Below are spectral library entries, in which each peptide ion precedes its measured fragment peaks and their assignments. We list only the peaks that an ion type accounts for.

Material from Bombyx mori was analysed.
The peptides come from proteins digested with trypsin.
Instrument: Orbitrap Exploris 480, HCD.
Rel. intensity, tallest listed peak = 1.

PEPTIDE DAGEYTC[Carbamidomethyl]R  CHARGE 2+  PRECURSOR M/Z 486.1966
136.076(1.00) "Y immonium"
159.077(0.88) "a2"
785.326(0.73) "y6"
175.119(0.70) "y1"
599.263(0.62) "y4"
187.072(0.51) "b2"
436.198(0.28) "y3"
244.093(0.20) "b3"
102.055(0.20) "E immonium"
728.309(0.17) "y5"
158.093(0.13) "y1-NH3"
112.087(0.11) "R-NH3 immonium"
318.122(0.08) "y2-NH3"
335.148(0.07) "y2"
419.173(0.06) "y3-NH3"
767.317(0.06) "y6-H2O"
133.043(0.05) "C(cam) immonium"
300.134(0.05) "y4++"
P(correct): 99%

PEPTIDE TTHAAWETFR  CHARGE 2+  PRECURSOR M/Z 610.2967
880.433(1.00) "y7"
809.397(0.80) "y6"
509.250(0.42) "y8++"
738.358(0.32) "y5"
1017.494(0.22) "y8"
340.161(0.20) "b3"
175.122(0.16) "y1"
411.201(0.13) "b4"
423.236(0.11) "y3"
552.279(0.10) "y4"
482.233(0.07) "b5"
559.775(0.05) "y9++"
158.093(0.04) "y1-NH3"
159.094(0.04) "W immonium"
280.139(0.04) "HAA internal"
305.164(0.04) "y2-NH3"
500.241(0.04) "y8-H2O++"
203.103(0.04) "b2"
601.297(0.03) "p-H2O++"
P(correct): 99%